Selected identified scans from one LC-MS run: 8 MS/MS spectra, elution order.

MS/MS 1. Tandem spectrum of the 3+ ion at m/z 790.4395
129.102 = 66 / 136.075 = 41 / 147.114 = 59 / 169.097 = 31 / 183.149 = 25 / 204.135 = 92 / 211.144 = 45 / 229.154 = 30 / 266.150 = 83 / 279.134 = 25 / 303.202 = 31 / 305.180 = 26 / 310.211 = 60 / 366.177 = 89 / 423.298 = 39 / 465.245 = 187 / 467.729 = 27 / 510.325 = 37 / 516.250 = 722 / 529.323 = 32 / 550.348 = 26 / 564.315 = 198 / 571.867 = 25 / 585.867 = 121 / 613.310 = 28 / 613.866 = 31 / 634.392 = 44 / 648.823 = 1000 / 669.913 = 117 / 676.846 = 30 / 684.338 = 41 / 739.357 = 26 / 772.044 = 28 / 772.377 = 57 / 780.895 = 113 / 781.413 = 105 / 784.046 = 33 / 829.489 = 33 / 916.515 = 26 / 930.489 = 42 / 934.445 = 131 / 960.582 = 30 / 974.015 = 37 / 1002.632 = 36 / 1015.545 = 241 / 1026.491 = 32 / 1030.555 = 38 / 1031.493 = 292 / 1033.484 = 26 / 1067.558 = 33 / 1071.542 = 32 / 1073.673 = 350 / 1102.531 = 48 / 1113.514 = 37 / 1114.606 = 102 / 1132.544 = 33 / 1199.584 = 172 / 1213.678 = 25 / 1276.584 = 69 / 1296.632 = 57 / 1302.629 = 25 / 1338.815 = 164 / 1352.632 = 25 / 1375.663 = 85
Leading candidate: IPVLSPKPAVAPPAPPSSSQLC[Carbamidomethyl]R
Posterior probability: 90%
Other possibilities: none found
Order taken from the database: I1-P2, P6-V10, P16-R23
Annotation: 648.823: y12²⁺, 516.250: y9²⁺, 1073.673: b11, 1031.493: y9, 1199.584: y11, 1338.815: b14, 934.445: y8, 585.867: b12²⁺, 669.913: b14²⁺, 266.150: int APP, 310.211: b3, 1296.632: y12, 1102.531: y10, 211.144: b2, 634.392: b13²⁺, 930.489: y18²⁺, 684.338: y13²⁺, 423.298: b4, 1030.555: y20²⁺, 510.325: b5, 974.015: y19²⁺, 1002.632: b10, 169.097: int PA, 467.729: y8²⁺, 183.149: a2

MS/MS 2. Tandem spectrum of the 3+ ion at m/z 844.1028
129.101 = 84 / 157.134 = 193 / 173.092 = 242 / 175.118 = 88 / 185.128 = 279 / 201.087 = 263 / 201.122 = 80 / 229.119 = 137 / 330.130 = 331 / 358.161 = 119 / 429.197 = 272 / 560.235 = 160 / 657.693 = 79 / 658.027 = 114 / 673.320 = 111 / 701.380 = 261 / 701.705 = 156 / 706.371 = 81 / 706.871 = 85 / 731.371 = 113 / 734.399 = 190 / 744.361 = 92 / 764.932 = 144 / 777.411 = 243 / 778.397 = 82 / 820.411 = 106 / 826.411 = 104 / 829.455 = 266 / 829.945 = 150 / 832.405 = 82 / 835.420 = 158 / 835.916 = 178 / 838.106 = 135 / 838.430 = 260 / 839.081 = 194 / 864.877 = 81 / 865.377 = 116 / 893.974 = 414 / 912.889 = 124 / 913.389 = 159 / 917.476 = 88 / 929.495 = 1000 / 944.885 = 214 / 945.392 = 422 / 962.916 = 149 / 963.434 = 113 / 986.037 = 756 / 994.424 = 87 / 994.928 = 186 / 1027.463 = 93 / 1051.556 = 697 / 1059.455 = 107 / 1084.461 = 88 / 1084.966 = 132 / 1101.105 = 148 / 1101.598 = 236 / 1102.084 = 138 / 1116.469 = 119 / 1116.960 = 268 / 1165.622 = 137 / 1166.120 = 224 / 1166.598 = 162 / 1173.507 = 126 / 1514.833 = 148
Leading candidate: AEEVMLAEENKNAGTSALEVLRR
Posterior probability: 90%
Other possibilities: none found
Order taken from the database: A1-E2, N10-R22
Annotation: 929.495: y17²⁺, 986.037: y18²⁺, 1051.556: y19²⁺, 893.974: y16²⁺, 330.130: b3, 185.128: int LA, 429.197: b4, 829.455: y15²⁺, 201.087: b2, 838.430: precursor-NH3³⁺, 777.411: y21³⁺, 173.092: a2, 1101.598: y20²⁺ M+1, 1166.120: y21²⁺ M+1, 157.134: int LA-CO, 734.399: y20³⁺, 560.235: b5, 1101.105: y20²⁺, 764.932: y14²⁺, 229.119: int EV, 1165.622: y21²⁺, 838.106: precursor-H2O³⁺, 358.161: int EEV, 673.320: b6, 744.361: b7, 175.118: y1, 201.122: int EV-CO

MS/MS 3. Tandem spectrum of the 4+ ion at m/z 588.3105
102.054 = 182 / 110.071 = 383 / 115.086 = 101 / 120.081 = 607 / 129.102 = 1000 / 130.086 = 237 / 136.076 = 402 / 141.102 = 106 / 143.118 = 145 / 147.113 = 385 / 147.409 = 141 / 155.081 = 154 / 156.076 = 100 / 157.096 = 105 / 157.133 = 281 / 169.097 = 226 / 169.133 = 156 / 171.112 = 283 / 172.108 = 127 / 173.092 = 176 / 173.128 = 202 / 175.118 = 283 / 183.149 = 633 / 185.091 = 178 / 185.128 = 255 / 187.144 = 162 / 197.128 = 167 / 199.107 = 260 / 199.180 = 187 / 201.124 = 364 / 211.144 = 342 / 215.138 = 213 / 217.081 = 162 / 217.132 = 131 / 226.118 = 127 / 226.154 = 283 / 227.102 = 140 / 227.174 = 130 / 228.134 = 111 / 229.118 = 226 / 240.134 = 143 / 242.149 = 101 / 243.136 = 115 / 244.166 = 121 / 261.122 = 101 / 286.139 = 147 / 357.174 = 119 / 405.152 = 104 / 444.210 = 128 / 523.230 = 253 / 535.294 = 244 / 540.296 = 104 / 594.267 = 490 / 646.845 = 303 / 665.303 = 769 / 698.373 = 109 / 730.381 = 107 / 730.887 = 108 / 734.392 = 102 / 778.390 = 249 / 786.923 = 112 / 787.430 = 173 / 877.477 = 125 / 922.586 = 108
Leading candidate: TPSASPDLGKHSPLALLAATC[Carbamidomethyl]SR
Posterior probability: 90%
Other possibilities: none found
Order taken from the database: T1-P2, P6-A15, T20-S22
Annotation: 665.303: y6, 594.267: y5, 110.071: imm(H), 175.118: y1, 171.112: a2, 199.107: b2, 523.230: y4, 778.390: y7, 787.430: b16²⁺ M+1, 286.139: b3, 444.210: b5, 357.174: b4, 786.923: b16²⁺, 730.887: b15²⁺ M+1, 730.381: b15²⁺, 405.152: y3-NH3

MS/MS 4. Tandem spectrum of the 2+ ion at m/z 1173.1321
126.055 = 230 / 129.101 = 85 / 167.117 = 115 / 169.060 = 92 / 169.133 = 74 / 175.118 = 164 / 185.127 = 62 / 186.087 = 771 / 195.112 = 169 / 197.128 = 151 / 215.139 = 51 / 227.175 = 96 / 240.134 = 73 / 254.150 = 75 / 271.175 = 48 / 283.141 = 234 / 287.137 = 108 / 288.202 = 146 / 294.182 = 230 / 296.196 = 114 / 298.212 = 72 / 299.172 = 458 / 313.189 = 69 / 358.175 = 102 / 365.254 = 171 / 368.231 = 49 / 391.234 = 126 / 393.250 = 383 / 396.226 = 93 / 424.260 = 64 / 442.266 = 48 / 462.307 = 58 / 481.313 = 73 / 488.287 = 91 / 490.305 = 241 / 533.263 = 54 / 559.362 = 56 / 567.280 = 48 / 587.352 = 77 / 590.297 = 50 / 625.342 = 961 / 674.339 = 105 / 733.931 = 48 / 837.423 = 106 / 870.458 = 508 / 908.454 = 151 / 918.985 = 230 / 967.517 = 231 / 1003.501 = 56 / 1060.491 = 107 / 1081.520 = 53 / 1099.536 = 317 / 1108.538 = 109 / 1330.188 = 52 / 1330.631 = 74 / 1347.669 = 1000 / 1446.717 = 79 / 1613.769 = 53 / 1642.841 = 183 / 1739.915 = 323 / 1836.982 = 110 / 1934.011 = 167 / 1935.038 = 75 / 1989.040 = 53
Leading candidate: GQLLPPPPVVPAAAEAPDHAELR
Posterior probability: 99%
Other possibilities: none found
Order taken from the database: G1-Q2, P8-V9, P11-A12, A14-E15, P17-D18, A20-E21
Annotation: 1347.669: y13, 625.342: y5, 186.087: b2, 870.458: y17²⁺, 299.172: b3, 393.250: int PPVV, 1739.915: y17, 490.305: int PPPVV, 967.517: y19²⁺, 294.182: int PPV, 918.985: y18²⁺, 1642.841: y16, 195.112: int PP, 1934.011: y19, 175.118: y1, 908.454: y8, 197.128: int PV, 288.202: y2, 391.234: int PPPV, 167.117: int PP-CO, 296.196: int PVV, 1836.982: y18, 1108.538: y10, 837.423: y7, 674.339: y13²⁺, 227.175: int LL, 169.060: b2-NH3, 488.287: y4, 1446.717: y14, 587.352: int PPPPVV, 169.133: int PV-CO, 1330.631: y13-NH3, 240.134: int PAA, 590.297: y11²⁺, 271.175: a3

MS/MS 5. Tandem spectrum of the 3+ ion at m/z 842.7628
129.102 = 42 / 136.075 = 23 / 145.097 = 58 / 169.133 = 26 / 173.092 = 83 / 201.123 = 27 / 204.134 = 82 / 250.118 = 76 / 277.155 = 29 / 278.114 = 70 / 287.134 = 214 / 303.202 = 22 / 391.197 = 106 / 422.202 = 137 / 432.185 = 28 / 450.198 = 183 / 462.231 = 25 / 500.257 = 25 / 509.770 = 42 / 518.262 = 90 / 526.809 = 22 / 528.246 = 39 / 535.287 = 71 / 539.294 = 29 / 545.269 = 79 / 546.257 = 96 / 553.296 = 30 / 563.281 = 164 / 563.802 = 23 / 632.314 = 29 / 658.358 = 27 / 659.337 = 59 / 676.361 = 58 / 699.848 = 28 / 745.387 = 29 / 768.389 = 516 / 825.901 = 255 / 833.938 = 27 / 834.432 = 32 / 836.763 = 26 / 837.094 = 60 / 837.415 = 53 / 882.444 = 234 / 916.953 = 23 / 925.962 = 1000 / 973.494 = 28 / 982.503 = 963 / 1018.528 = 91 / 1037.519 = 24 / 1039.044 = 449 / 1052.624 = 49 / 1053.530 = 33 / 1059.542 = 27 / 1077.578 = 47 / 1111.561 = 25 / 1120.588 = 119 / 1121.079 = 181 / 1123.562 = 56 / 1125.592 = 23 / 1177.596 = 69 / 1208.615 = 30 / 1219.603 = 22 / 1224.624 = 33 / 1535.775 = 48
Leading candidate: TANYLISIDPVDLSREGESYVGK
Posterior probability: 99%
Other possibilities: none found
Order taken from the database: T1-A2, P10-D12, L13-E18, S19-Y20, G22-K23
Annotation: 925.962: y17²⁺, 982.503: y18²⁺, 768.389: y14²⁺, 1039.044: y19²⁺, 825.901: y15²⁺, 882.444: y16²⁺, 287.134: b3, 450.198: b4, 563.281: b5, 422.202: a4, 391.197: int NYL, 546.257: b5-NH3, 173.092: b2, 204.134: y2, 545.269: b5-H2O, 250.118: int NY-CO, 535.287: y5-H2O, 278.114: int NY, 1177.596: y21²⁺, 837.094: precursor-NH3³⁺, 659.337: b6-NH3, 145.097: a2, 676.361: b6, 1535.775: y14, 129.102: y1-H2O, 1224.624: y11, 553.296: y5, 745.387: b7-H2O, 277.155: y5²⁺, 973.494: b9-H2O, 432.185: b4-H2O, 658.358: b6-H2O, 201.123: int IS, 836.763: precursor-H2O³⁺, 1111.561: y20-H2O²⁺, 136.075: imm(Y), 916.953: y17-H2O²⁺, 303.202: y3

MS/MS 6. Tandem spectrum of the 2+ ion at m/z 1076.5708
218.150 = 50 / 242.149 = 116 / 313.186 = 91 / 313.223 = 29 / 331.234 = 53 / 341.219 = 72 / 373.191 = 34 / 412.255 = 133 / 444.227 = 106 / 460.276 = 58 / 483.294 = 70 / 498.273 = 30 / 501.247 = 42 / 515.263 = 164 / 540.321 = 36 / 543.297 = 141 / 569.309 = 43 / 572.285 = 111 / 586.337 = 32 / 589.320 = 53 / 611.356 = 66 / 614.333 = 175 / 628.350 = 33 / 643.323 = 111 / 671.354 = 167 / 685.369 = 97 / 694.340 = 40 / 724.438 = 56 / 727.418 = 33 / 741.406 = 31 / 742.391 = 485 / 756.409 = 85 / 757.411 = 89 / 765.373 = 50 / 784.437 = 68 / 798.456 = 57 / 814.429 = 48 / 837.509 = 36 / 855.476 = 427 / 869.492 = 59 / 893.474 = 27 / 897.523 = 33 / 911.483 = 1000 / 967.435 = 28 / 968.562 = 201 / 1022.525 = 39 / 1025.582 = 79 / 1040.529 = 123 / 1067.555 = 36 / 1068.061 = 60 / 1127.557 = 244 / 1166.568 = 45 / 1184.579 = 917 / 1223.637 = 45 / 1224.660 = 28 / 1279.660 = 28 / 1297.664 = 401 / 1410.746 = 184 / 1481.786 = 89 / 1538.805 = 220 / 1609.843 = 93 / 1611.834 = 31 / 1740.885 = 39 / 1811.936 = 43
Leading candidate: AVAVAMAGALIGSEPGPAEELAK
Posterior probability: 99%
Other possibilities: none found
Order taken from the database: A1-A3, P17-A18, A22-K23
Annotation: 911.483: y9, 1184.579: y12, 742.391: b9, 855.476: b10, 1297.664: y13, 1127.557: y11, 1538.805: y16, 968.562: b11, 1410.746: y14, 614.333: b7, 671.354: b8, 543.297: b6, 412.255: b5, 1040.529: y10, 242.149: b3, 1609.843: y17, 313.186: int AGAL, 757.411: y7, 1481.786: y15, 1025.582: b12, 341.219: b4, 1068.061: precursor-NH3²⁺, 460.276: y4, 589.320: y5, 331.234: y3, 218.150: y2, 814.429: y8, 1166.568: y12-H2O, 1223.637: b14-H2O, 1811.936: y19, 1022.525: y10-H2O, 1740.885: y18, 1067.555: precursor-H2O²⁺, 373.191: int AVAM, 586.337: a7, 313.223: y3-H2O, 1279.660: y13-H2O, 893.474: y9-H2O

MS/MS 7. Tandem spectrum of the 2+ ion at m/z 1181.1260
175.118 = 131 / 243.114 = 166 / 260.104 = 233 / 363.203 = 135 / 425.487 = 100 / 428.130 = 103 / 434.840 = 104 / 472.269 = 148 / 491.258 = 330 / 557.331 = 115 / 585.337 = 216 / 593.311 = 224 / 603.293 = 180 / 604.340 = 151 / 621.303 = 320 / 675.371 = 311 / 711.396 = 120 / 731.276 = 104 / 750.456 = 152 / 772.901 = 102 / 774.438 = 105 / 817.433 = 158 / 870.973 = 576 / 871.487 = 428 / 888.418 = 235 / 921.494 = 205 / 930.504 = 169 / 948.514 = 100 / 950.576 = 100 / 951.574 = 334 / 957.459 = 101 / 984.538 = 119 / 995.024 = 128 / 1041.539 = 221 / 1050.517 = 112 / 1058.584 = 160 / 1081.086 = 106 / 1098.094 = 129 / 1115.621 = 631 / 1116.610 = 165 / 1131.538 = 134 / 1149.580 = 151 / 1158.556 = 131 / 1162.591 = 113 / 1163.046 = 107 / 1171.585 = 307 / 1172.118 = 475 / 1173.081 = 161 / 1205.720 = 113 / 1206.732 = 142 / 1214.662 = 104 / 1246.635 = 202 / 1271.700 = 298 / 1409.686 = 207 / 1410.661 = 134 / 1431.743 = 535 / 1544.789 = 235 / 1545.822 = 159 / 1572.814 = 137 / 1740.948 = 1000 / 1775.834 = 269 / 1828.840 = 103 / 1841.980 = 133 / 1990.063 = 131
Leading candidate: GMAIFTPVIC[Carbamidomethyl]GVGGNLVAIQTSR
Posterior probability: 99%
Other possibilities: none found
Order taken from the database: G1-A3, P7-V8, G14-L16, T21-S22
Annotation: 1740.948: y17, 1115.621: y11, 870.973: y17²⁺, 1431.743: y14, 1172.118: precursor-H2O²⁺, 491.258: y4, 621.303: b6, 675.371: y6, 1271.700: y13, 1544.789: y15, 260.104: b3, 593.311: a6, 921.494: y18²⁺, 1246.635: b12, 603.293: b6-H2O, 930.504: b9, 1058.584: y10, 817.433: b8, 604.340: y5, 363.203: y3, 1841.980: y18, 175.118: y1, 995.024: y19²⁺, 984.538: y9-NH3, 774.438: y7, 1214.662: y12, 772.901: y15²⁺

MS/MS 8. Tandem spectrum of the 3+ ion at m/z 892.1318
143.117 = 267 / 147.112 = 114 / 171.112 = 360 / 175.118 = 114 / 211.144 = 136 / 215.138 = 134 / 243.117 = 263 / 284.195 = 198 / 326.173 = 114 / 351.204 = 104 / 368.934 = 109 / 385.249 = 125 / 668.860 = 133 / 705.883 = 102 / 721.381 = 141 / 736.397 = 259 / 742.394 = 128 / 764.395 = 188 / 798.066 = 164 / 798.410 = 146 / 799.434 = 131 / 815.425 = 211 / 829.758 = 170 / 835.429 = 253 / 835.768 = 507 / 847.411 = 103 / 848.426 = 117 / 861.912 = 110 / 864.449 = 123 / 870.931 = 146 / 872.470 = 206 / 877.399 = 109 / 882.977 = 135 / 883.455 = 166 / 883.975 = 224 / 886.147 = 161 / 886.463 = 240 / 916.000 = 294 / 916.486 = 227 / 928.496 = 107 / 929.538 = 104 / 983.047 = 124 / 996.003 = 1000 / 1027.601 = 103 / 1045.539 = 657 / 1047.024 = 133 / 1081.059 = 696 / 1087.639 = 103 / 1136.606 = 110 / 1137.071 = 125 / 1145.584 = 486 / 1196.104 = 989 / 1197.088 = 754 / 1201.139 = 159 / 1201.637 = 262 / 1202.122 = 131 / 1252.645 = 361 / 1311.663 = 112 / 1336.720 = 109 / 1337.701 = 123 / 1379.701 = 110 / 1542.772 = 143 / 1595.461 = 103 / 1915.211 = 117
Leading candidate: AVITEAVC[Carbamidomethyl]SFLFHSALLHFQEVR
Posterior probability: 99%
Other possibilities: none found
Order taken from the database: A1-V2, F10-L11, H13-L16, H18-V22
Annotation: 996.003: y16²⁺, 1196.104: y20²⁺, 1081.059: y18²⁺, 1045.539: y17²⁺, 835.768: y21³⁺ M+1, 1145.584: y19²⁺, 1252.645: y21²⁺, 171.112: b2, 916.000: y15²⁺, 143.117: a2, 835.429: y21³⁺, 886.463: precursor-NH3³⁺, 815.425: y6, 872.470: y14²⁺, 284.195: b3, 215.138: int IT, 668.860: y11²⁺, 742.394: y12²⁺, 385.249: b4, 1137.071: y19-NH3²⁺, 1337.701: precursor²⁺, 175.118: y1, 1336.720: y11, 928.496: y7

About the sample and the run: The sample: run type: standard. The data were collected using HCD fragmentation. Origin: chemical peptide synthesis.